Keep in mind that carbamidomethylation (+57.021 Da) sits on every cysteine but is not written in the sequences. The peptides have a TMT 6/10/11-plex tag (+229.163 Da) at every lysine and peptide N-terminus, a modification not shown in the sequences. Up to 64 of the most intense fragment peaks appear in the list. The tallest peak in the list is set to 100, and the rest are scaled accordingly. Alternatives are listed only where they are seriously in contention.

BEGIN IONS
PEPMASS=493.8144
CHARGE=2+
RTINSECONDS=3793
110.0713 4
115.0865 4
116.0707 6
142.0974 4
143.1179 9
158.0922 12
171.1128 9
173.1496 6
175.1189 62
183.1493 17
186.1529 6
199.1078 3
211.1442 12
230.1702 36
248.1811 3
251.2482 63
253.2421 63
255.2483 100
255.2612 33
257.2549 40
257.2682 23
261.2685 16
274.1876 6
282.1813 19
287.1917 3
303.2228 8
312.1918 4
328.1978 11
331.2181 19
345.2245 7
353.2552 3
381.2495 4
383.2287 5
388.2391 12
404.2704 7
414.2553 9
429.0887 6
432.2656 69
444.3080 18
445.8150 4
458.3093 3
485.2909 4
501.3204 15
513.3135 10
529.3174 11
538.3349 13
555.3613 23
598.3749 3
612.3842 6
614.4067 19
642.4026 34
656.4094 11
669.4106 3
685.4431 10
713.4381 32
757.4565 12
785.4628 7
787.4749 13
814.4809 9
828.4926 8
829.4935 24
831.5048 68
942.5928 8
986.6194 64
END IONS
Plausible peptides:
1. TTPIAVR (confidence 99%)
Mods: only the fixed ones
Calculated mass: 985.6123 Da
Error: +2.0 ppm
Explained intensity: 45%
Bonds covered: 6 of 6
Neutral mass: 985.614 Da
Order not fixed by the main ion series: none
Annotated peaks:
- 432.2656: b2
- 986.6194: parent
- 175.1189: y1
- 230.1702: whole tag
- 642.4026: b4
- 713.4381: b5
- 555.3613: y5
- 282.1813: internal-PIA
- 331.2181: b1
- 614.4067: a4
- 501.3204: a3
- 538.3349: y5-NH3
- 158.0922: y1-NH3
- 529.3174: b3
- 328.1978: y3-NH3
- 656.4094: y6
- 685.4431: a5
- 414.2553: b2-H2O
- 303.2228: a1
- 345.2245: y3
- 404.2704: a2
- 274.1876: y2
- 383.2287: internal-TPIA
- 381.2495: internal-PIAV
- 312.1918: internal-TPI
- 458.3093: y4

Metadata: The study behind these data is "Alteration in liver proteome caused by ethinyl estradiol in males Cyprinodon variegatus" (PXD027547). The sample was taken from Cyprinodon variegatus. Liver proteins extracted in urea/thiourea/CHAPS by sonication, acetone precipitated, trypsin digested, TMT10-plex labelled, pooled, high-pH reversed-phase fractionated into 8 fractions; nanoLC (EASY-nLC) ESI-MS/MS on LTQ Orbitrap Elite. Sample details: run type: fraction series; material: liver; sex: male; TMT mix: 5 ethinyl estradiol 100 ng/L pools and 5 solvent control (DMSO) pools; time: 7 days exposure. The enzyme used for digestion was trypsin. MS instrument: LTQ Orbitrap Elite.